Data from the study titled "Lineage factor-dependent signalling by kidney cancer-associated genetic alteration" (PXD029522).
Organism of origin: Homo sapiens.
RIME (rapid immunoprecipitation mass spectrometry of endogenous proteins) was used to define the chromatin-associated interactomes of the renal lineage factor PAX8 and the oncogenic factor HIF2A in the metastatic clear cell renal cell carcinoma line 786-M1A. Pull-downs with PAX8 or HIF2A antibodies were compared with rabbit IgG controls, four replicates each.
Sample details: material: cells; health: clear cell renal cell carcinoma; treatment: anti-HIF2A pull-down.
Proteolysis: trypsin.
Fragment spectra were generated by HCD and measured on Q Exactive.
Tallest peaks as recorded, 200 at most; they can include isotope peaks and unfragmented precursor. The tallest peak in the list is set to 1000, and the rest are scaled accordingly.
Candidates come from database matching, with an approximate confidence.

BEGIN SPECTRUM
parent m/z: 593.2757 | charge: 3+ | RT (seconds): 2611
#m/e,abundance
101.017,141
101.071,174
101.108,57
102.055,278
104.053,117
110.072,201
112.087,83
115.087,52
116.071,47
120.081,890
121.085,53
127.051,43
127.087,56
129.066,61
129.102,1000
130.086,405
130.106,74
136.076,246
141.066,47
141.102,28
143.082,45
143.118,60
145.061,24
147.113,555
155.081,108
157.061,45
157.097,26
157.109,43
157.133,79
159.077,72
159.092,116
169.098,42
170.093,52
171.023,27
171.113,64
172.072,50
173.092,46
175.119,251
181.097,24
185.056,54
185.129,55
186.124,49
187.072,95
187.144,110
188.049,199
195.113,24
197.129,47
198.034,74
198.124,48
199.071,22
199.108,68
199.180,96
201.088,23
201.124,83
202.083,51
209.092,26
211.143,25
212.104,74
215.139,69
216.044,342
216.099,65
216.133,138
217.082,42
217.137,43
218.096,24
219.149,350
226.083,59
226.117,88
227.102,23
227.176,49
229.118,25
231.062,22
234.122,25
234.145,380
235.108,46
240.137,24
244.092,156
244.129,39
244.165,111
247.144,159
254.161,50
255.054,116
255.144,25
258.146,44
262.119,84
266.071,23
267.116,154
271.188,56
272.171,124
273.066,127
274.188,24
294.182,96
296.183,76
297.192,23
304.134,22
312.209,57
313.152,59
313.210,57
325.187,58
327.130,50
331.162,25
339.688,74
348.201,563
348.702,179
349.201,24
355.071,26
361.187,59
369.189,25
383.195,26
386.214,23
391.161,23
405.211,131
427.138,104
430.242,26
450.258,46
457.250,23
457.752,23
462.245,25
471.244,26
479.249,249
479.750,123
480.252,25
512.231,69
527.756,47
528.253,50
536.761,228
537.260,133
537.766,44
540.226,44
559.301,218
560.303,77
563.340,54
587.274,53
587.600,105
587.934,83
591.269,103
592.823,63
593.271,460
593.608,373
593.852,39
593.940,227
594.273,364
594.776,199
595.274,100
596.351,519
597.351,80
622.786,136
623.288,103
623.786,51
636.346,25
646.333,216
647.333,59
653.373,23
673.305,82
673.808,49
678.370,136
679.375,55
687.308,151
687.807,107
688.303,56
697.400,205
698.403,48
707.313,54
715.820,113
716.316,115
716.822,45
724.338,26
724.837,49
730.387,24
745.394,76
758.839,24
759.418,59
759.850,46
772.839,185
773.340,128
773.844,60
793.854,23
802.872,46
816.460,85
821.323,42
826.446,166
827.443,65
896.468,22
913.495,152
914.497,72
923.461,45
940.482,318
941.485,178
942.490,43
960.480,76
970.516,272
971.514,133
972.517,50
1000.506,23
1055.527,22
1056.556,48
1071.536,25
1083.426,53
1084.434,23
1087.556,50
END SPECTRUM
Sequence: RRPGLDFDDDGEGNSK (prob. 0.99)
Chemical formula: C72H112N24O29
Monoisotopic mass: 1776.8027 Da
Backbone bonds with an ion: 10 of 15
Protein's organism: Homo sapiens
Precursor neutral mass: 1776.805 Da
Peak identities: 101.108 is immonium K, 102.055 is immonium E, 112.087 is immonium R-NH3, 120.081 is immonium F, 121.085 is immonium F M+1, 129.102 is y1-H2O, 130.086 is y1-NH3, 130.106 is y1-H2O M+1, 147.113 is y1, 157.109 is b2 2+, 216.133 is y2-H2O, 217.137 is y2-H2O M+1, 226.083 is internal GEG-H2O, 234.145 is y2, 244.092 is internal GEG, 296.183 is b2-NH3, 331.162 is y3-NH3, 339.688 is b6-NH3 2+, 348.201 is b6 2+, 348.702 is b6 2+ M+1, 349.201 is b6 2+ M+2, 383.195 is internal PGLD, 405.211 is y4, 450.258 is b4-NH3, 479.249 is b8 2+, 479.750 is b8 2+ M+1, 480.252 is b8 2+ M+2, 527.756 is b9-H2O 2+, 528.253 is b9-NH3 2+, 536.761 is b9 2+, 537.260 is b9 2+ M+1, 537.766 is b9 2+ M+2, 563.340 is b5-NH3, 587.274 is parent-H2O 3+, 587.600 is parent-NH3 3+, 587.934 is parent-NH3 3+ M+1, 591.269 is y6, 593.271 is parent 3+, 593.608 is parent 3+ M+1, 593.940 is parent 3+ M+2, 594.273 is parent 3+ M+3, 622.786 is b11 2+, 623.288 is b11 2+ M+1, 623.786 is b11 2+ M+2, 678.370 is b6-NH3, 679.375 is b6-NH3 M+1, 687.308 is b12 2+, 687.807 is b12 2+ M+1, 688.303 is b12 2+ M+2, 715.820 is b13 2+, 716.316 is b13 2+ M+1, 716.822 is b13 2+ M+2, 772.839 is b14 2+, 773.340 is b14 2+ M+1, 773.844 is b14 2+ M+2, 821.323 is y8, 1083.426 is y10, 1084.434 is y10 M+1